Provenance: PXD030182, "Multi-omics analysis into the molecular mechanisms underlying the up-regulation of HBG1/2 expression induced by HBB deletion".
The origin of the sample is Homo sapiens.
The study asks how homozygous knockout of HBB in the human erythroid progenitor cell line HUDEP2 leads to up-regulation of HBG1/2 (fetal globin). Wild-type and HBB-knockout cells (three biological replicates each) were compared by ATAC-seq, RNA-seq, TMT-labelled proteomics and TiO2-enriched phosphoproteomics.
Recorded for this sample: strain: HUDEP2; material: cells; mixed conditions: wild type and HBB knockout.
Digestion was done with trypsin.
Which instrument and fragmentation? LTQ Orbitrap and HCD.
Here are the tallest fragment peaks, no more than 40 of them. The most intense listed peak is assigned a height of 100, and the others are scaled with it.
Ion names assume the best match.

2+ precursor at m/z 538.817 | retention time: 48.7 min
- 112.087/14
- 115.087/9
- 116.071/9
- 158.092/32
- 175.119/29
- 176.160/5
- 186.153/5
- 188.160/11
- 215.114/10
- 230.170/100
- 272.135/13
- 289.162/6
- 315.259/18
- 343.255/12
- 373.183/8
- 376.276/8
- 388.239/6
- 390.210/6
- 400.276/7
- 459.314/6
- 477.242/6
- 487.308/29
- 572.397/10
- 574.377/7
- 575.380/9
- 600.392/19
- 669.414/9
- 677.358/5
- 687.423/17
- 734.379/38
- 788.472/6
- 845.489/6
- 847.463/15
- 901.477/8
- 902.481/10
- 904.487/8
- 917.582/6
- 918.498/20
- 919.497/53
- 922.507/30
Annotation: 112.087 immonium R-NH3, 158.092 y1-NH3, 175.119 y1, 215.114 y2-NH3, 230.170 whole tag, 272.135 y3-NH3, 289.162 y3, 315.259 a1, 343.255 b1, 373.183 y4-NH3, 390.210 y4, 400.276 b2, 459.314 a3, 477.242 y5, 487.308 b3, 572.397 a4, 600.392 b4, 669.414 b5-H2O, 677.358 y7, 687.423 b5, 734.379 y8, 788.472 b6, 845.489 b7
Sequence: [+229.1629]-IGSLSTGGR (firm, 99%)
Modified residues: a TMT 6/10/11-plex tag on the N-terminus; Theoretical neutral mass: 1075.6189 Da; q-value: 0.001; Stretches of unproven order: none